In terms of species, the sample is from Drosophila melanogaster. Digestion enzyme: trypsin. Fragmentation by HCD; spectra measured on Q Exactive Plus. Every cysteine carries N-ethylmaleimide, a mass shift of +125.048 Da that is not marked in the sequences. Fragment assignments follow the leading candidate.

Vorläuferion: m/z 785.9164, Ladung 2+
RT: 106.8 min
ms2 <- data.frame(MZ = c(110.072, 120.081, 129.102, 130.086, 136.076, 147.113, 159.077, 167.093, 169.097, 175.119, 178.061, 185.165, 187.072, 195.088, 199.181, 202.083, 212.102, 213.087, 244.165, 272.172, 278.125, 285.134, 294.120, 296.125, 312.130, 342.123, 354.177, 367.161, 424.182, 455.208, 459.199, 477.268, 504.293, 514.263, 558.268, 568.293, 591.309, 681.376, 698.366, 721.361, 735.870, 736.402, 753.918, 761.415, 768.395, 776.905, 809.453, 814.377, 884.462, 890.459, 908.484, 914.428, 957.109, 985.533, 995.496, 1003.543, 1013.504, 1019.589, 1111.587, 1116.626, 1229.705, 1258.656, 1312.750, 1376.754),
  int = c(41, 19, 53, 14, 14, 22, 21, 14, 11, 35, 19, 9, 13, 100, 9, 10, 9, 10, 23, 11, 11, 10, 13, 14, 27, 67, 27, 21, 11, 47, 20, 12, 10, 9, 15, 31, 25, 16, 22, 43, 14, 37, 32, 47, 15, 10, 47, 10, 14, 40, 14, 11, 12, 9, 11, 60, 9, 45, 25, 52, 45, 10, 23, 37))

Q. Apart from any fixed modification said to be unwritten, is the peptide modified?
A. Yes, it is modified: oxidation on M3.

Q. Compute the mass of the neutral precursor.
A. Computed: 1569.818 Da. Method: (m/z − 1.00728) × 2.

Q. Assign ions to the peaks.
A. 147.113 is y1 +K, 477.268 is y5, 591.309 is y6 +N, 761.415 is y8 +GI, 890.459 is y9 +E, 1003.543 is y10 +L, 1116.626 is y11 +L, 1229.705 is y12 +I, 1376.754 is y13 +M(ox), 195.088 is b2 +GH, 342.123 is b3 +M(ox), 455.208 is b4 +I, 568.293 is b5 +L, 681.376 is b6 +L, 129.102 is y1-H2O, 130.086 is y1-NH3, 985.533 is y10-H2O, 1312.750 is y13-CH4SO, 278.125 is b3-CH4SO, 504.293 is b5-CH4SO, 167.093 is a2, 753.918 is precursor-CH4SO²⁺, 776.905 is precursor-H2O²⁺, 159.077 is internal TG, 187.072 is internal EG, 110.072 is imm(H)

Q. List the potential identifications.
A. GHM(ox)ILLEGINTGTAK
Probability: 0.99